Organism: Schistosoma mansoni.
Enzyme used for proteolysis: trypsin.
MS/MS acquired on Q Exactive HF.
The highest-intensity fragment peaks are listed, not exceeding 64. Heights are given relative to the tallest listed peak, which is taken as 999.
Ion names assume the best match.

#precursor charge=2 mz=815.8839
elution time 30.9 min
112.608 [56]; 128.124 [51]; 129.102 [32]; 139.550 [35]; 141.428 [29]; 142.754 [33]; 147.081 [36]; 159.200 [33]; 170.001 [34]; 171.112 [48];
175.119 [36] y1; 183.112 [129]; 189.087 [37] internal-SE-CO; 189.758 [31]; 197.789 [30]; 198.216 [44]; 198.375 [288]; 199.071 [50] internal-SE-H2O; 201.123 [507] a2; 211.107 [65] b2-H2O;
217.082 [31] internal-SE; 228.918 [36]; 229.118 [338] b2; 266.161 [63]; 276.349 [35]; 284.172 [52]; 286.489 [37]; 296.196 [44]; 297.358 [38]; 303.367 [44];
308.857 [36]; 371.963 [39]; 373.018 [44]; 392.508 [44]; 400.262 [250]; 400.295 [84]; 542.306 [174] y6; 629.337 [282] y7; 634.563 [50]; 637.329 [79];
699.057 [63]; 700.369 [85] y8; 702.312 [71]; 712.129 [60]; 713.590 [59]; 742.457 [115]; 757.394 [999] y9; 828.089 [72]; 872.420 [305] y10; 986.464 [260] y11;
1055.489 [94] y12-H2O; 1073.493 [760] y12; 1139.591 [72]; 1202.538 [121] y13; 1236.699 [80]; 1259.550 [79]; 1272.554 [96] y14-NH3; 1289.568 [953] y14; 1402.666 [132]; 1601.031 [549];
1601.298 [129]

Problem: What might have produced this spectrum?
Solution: EVISESNDGASGGGPVR 99%